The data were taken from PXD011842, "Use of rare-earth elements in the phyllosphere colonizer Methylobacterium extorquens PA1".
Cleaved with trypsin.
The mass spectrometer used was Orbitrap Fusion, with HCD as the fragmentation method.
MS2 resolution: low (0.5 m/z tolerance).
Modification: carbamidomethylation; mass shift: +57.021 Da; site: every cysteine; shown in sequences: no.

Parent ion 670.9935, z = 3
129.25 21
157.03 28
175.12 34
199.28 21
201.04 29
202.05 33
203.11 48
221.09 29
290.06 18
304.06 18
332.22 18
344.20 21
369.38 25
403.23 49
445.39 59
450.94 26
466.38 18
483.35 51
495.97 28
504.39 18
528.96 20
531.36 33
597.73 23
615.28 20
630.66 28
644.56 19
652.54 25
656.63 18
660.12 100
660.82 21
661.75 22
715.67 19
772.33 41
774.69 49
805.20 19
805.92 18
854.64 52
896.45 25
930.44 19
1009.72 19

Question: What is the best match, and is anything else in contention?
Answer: SDTFIEKESSINEQIDR (almost certain, 99%)

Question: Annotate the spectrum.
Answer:
| m/z | ion |
|---|---|
| 175.12 | y1 |
| 290.06 | y2 |
| 403.23 | y3 |
| 202.05 | y3 2+ |
| 774.69 | y6 |
| 483.35 | y12 3+ |
| 854.64 | y14 2+ |
| 203.11 | b2 |
| 304.06 | b3 |
| 805.20 | b14 2+ |
| 157.03 | y1-H2O |
| 531.36 | y4 or y9 2+ |
| 660.12 | y11 2+ or y5 |

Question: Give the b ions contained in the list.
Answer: b2, b3 and b14.